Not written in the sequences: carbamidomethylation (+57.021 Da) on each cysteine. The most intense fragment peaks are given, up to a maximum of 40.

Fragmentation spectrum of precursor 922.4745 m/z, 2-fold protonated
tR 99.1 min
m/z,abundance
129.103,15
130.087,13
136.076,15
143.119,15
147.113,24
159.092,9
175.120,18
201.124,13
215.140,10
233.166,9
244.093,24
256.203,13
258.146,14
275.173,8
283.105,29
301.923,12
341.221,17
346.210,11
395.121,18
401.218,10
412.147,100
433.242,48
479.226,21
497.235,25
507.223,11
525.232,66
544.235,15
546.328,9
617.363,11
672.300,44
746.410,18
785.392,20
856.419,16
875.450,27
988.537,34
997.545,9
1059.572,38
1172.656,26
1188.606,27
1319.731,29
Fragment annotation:
* 147.113 = y1
* 275.173 = y2
* 346.210 = y3
* 433.242 = y4
* 546.328 = y5
* 617.363 = y6
* 746.410 = y7
* 875.450 = y8
* 988.537 = y9
* 1059.572 = y10
* 1172.656 = y11
* 1319.731 = y12
* 283.105 = b3
* 412.147 = b4
* 525.232 = b5
* 672.300 = b6
* 785.392 = b7
* 856.419 = b8
* 129.103 = y1-H2O
* 130.087 = y1-NH3
* 258.146 = y2-NH3
* 395.121 = b4-NH3
* 507.223 = b5-H2O
* 497.235 = a5
* 201.124 = int. IS
* 244.093 = int. NE
Best candidate: (-17.03)-QGNEIFLALEEAISAQK, 99%
Mass error: -1.0 ppm; Intensity explained: 77%; Order not shown by the fragments: Q1-N3

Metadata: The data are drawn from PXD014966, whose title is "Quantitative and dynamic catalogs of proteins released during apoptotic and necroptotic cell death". The sample derives from Homo sapiens. Recorded for this sample: time: 7 h; method: label-free. Protein digestion was performed with trypsin. Fragmentation = HCD.